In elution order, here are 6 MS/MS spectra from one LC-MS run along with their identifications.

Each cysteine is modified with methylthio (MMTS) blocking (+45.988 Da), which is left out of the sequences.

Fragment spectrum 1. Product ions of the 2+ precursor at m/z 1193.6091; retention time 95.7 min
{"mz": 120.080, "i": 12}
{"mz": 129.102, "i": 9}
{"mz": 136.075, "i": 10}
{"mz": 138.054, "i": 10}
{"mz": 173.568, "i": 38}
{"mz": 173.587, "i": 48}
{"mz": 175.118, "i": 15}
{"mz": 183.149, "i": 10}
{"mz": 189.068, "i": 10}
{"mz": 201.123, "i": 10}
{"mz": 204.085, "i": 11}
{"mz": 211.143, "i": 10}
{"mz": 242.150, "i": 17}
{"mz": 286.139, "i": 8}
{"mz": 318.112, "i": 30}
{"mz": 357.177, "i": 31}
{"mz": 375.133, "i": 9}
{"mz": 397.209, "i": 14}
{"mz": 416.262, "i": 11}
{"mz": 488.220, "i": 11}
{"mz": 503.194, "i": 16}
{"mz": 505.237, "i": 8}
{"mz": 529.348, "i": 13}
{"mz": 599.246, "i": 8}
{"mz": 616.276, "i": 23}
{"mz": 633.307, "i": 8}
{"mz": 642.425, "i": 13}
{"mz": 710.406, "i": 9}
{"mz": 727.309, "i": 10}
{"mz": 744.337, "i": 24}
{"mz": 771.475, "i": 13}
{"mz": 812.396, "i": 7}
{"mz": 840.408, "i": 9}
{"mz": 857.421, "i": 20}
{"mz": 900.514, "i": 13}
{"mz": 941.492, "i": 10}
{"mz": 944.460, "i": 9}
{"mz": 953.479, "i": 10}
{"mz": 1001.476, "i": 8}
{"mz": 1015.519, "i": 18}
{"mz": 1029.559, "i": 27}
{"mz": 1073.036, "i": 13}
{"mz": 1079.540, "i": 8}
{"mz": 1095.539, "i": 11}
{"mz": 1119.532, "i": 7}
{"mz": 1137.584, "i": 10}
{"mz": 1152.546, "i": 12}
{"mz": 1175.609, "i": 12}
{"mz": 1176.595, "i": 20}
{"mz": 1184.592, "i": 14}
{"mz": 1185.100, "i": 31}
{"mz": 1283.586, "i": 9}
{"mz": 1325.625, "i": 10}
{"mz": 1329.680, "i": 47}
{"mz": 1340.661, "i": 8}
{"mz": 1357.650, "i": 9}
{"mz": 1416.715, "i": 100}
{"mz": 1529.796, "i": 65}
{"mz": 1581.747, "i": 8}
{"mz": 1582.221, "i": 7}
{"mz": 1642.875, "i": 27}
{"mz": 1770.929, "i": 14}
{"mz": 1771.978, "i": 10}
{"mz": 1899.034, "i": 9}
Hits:
* LQDMQQIISHYEEELIQLR, probability 99%
Matched peaks: y1 +R = 175.12 | y3 +QL = 416.26 | y4 +I = 529.35 | y5 +L = 642.43 | y6 +E = 771.48 | y7 +E = 900.51 | y8 +E = 1029.56 | y10 +HY = 1329.68 | y11 +S = 1416.72 | y12 +I = 1529.80 | y13 +I = 1642.88 | y14 +Q = 1770.93 | y16++ +MQ = 1015.52 | y17++ +D = 1073.04 | b2 +LQ = 242.15 | b3 +D = 357.18 | b4 +M = 488.22 | b5 +Q = 616.28 | b6 +Q = 744.34 | b7 +I = 857.42 | b11 = 1357.65 | y9-NH3 = 1175.61 | y15-NH3++ = 941.49 | b5-NH3 = 599.25 | b6-NH3 = 727.31 | b7-NH3 = 840.41 | b8-NH3 = 953.48 | b10-H2O = 1176.60 | precursor-H2O++ = 1184.59 | precursor-NH3++ = 1185.10 | int(IS) = 201.12 | int(QDM) = 375.13 | int(QDMQ) = 503.19 | Imm-Y = 136.08

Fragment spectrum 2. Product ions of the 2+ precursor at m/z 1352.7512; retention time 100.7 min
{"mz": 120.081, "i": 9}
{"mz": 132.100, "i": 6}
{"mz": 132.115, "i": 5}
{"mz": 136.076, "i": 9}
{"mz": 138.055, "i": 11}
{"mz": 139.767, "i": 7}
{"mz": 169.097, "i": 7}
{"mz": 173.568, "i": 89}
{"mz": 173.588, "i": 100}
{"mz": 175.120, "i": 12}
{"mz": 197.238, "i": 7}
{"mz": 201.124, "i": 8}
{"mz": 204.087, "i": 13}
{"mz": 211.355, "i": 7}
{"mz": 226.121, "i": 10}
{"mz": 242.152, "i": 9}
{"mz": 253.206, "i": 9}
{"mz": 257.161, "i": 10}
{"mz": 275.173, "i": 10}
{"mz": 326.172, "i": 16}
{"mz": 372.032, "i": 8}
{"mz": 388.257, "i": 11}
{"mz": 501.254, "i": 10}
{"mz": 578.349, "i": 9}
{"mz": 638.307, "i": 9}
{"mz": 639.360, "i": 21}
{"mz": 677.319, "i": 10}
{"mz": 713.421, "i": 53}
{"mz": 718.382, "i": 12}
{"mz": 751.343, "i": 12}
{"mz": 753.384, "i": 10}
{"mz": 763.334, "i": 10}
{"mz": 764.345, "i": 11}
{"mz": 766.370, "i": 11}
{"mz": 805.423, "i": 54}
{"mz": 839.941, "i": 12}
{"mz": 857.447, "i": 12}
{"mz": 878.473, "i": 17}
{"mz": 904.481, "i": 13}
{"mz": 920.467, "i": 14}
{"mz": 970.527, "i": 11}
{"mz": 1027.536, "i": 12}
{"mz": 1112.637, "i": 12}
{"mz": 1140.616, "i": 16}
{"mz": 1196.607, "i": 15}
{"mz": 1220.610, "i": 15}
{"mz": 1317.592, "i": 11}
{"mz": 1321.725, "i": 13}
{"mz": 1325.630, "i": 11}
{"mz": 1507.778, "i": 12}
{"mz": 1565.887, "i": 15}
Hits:
* FGLAHLM[Oxidation]ALGLGPWLAVEVPDLIQK, probability 90%
Matched peaks: y2 +QK = 275.17 | y3 +I = 388.26 | y6 +PDL = 713.42 | b6 = 639.36 | b8 +M[Oxidation]A = 857.45 | b9 +L = 970.53 | b10 +G = 1027.54 | b11 +L = 1140.62 | y2-H2O = 257.16 | a11 = 1112.64 | Imm-F = 120.08

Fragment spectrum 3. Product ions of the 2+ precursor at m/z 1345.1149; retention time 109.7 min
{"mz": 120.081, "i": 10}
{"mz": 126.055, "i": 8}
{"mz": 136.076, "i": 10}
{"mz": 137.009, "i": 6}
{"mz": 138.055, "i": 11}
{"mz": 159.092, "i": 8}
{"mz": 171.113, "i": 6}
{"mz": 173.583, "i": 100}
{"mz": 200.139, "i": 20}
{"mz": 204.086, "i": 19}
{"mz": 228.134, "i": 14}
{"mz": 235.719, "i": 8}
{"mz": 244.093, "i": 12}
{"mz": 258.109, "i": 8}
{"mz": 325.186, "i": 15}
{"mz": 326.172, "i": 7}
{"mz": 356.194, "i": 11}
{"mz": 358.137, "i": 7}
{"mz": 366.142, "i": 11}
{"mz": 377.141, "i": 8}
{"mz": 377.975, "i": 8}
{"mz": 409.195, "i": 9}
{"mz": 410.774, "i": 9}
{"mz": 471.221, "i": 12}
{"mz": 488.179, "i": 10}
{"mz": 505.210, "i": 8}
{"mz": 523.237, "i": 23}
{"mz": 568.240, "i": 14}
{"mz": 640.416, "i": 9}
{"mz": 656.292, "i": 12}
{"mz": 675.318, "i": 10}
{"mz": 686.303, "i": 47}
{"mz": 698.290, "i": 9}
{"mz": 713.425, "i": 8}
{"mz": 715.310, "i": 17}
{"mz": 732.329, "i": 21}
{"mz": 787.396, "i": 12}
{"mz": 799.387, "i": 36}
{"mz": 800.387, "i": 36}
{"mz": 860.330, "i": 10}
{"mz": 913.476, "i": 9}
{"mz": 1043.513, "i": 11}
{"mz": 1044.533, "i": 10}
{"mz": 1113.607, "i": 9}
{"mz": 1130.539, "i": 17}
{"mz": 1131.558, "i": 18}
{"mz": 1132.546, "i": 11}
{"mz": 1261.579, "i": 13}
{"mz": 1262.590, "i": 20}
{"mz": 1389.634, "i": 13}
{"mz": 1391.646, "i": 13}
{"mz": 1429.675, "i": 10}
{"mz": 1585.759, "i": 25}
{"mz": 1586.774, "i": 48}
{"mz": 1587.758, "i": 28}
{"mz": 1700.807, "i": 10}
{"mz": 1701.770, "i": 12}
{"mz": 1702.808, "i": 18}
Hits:
* NLQDNFQEDPVQMSMIIYNCLK, probability 99%
Matched peaks: y3 +CLK = 409.20 | y4 +N = 523.24 | y5 +Y = 686.30 | y6 +I = 799.39 | y8 +MI = 1043.51 | y9 +S = 1130.54 | y10 +M = 1261.58 | y11 +Q = 1389.63 | y13 +PV = 1585.76 | y14 +D = 1700.81 | b2 +NL = 228.13 | b3 +Q = 356.19 | b4 +D = 471.22 | b6 +NF = 732.33 | b5-NH3 = 568.24 | b6-NH3 = 715.31 | a2 = 200.14 | int(PVQ) = 325.19 | int(QDN) = 358.14 | Imm-F = 120.08 | Imm-Y = 136.08 | y6 iso1 = 800.39 | y13 iso1 = 1586.77

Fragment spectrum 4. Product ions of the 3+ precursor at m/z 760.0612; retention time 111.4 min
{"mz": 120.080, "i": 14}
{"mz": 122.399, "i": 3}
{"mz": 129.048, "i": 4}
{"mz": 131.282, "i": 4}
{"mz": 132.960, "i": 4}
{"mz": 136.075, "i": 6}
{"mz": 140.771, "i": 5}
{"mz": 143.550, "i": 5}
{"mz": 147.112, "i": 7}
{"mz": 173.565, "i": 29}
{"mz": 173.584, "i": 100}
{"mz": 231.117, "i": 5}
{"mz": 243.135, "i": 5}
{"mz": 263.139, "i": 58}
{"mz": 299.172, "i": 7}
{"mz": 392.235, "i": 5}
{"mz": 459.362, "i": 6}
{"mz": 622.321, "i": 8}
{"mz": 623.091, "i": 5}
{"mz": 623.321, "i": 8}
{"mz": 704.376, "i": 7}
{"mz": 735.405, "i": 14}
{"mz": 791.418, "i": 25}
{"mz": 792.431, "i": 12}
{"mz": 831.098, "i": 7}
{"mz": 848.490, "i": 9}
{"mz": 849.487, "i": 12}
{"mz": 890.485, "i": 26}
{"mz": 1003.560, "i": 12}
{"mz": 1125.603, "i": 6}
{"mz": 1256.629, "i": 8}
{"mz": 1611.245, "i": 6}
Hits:
* INALTAASEAACLIVSVDETIK, probability 90%
Matched peaks: y1 +K = 147.11 | y6 = 704.38 | y7 +S = 791.42 | y8 +V = 890.49 | y9 +I = 1003.56 | b3 +INA = 299.17

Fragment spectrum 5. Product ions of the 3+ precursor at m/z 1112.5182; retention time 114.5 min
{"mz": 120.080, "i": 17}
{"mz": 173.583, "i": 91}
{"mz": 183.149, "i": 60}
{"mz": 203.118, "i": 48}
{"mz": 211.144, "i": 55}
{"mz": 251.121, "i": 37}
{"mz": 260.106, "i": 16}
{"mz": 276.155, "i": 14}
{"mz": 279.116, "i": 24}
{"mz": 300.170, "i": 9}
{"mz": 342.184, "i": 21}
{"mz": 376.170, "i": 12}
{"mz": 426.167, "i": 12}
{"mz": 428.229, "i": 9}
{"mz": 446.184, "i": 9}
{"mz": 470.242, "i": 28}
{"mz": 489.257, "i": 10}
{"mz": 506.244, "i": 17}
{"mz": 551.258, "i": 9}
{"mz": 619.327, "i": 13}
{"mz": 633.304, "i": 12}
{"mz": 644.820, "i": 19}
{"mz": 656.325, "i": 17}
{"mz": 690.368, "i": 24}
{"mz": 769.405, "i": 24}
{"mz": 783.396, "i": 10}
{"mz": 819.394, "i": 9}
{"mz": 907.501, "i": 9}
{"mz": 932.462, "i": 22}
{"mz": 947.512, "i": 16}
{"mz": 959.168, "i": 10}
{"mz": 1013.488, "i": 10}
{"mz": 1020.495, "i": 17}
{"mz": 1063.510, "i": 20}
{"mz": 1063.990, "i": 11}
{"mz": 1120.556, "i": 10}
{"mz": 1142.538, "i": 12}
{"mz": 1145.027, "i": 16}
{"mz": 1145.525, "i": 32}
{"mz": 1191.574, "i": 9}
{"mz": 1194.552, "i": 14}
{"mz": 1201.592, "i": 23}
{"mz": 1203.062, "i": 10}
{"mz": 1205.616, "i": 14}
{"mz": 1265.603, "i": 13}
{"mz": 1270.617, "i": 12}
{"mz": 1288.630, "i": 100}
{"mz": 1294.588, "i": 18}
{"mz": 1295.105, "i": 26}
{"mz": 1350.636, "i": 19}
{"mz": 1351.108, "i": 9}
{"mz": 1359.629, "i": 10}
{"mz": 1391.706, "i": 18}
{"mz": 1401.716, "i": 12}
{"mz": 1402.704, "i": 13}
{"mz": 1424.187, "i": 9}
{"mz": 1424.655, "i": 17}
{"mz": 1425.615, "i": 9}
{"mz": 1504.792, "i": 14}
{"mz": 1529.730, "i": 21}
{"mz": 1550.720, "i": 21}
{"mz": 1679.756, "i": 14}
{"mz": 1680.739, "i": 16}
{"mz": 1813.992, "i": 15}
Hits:
* FMPIMQWLYFDALECLPEDKEALTEEK, probability 99%
Matched peaks: y2 +EK = 276.16 | y4 +TE = 506.24 | y5 +L = 619.33 | y6 +A = 690.37 | y7 +E = 819.39 | y8 +K = 947.51 | y10 +ED = 1191.57 | y11 +P = 1288.63 | y11++ = 644.82 | y12 +L = 1401.72 | y13 +C = 1550.72 | y14 +E = 1679.76 | y19++ = 1145.03 | y21++ +WL = 1294.59 | b2 +FM = 279.12 | b3 +P = 376.17 | b4 +I = 489.26 | y11-H2O = 1270.62 | a2 = 251.12 | int(MPI) = 342.18 | int(YFD) = 426.17 | int(QWL) = 428.23 | int(MQW) = 446.18 | int(PIMQ) = 470.24 | int(PIMQW) = 656.33 | int(PIMQWL) = 769.41 | Imm-F = 120.08 | y19++ iso1 = 1145.53

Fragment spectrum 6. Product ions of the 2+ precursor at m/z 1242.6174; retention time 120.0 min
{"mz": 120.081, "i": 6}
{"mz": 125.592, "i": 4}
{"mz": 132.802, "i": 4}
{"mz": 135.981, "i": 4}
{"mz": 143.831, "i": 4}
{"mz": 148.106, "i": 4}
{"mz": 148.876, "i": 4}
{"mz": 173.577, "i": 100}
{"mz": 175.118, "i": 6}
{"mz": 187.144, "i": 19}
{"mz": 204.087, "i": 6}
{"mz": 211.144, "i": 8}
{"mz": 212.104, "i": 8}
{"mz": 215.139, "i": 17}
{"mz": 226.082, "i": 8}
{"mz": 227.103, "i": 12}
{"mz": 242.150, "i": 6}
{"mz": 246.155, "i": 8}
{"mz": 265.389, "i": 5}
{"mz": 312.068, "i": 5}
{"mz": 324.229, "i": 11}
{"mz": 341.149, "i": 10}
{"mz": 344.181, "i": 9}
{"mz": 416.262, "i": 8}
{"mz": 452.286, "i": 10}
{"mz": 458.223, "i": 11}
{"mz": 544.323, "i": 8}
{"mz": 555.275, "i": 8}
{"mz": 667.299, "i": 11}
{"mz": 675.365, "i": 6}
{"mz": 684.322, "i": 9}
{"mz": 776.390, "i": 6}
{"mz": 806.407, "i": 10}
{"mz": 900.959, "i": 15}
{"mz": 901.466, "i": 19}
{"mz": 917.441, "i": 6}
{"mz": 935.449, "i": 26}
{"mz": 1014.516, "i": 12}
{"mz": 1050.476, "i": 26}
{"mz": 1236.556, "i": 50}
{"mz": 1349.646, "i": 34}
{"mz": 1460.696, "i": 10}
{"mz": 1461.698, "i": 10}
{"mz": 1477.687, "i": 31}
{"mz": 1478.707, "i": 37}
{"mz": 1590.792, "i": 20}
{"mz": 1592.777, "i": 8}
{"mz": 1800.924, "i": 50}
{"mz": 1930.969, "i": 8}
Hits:
* TLENPEPLLQLWDEMMQAVAR, probability 99%
Matched peaks: y1 +R = 175.12 | y2 +A = 246.16 | y4 +AV = 416.26 | y5 +Q = 544.32 | y6 +M = 675.37 | y7 +M = 806.41 | y8 +E = 935.45 | y9 +D = 1050.48 | y10 +W = 1236.56 | y11 +L = 1349.65 | y12 +Q = 1477.69 | y13 +L = 1590.79 | y15 +PL = 1800.92 | y15++ = 900.96 | b2 +TL = 215.14 | b3 +E = 344.18 | b4 +N = 458.22 | b5 +P = 555.28 | b6 +E = 684.32 | y8-H2O = 917.44 | b6-NH3 = 667.30 | a2 = 187.14 | int(PL) = 211.14 | int(NP) = 212.10 | int(PE) = 227.10 | int(LQ) = 242.15 | int(PLL) = 324.23 | int(ENP) = 341.15 | int(PLLQ) = 452.29 | y15++ iso1 = 901.47

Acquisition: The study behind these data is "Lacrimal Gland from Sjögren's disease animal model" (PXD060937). Species: Mus musculus. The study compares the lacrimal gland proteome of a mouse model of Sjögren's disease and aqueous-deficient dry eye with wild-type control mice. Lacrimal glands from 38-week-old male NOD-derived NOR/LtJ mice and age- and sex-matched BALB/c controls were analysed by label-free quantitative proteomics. Lacrimal glands lysed in 8 M urea buffer, sonicated; 200 µg protein digested with trypsin/Lys-C on S-Trap; nanoLC (C18, 120 min gradient) on Orbitrap Fusion, DDA top-20 HCD, label-free quantitation. Conditions of this sample: material: lacrimal gland; strain: NOR/LtJ (NOD-derived); health: Sjögren's disease model (dry eye); time: 38 weeks of age; extract: urea lysate, S-Trap tryptic digest. The proteins had been digested by trypsin. The mass spectrometer used was Orbitrap Fusion ETD, with HCD as the fragmentation method.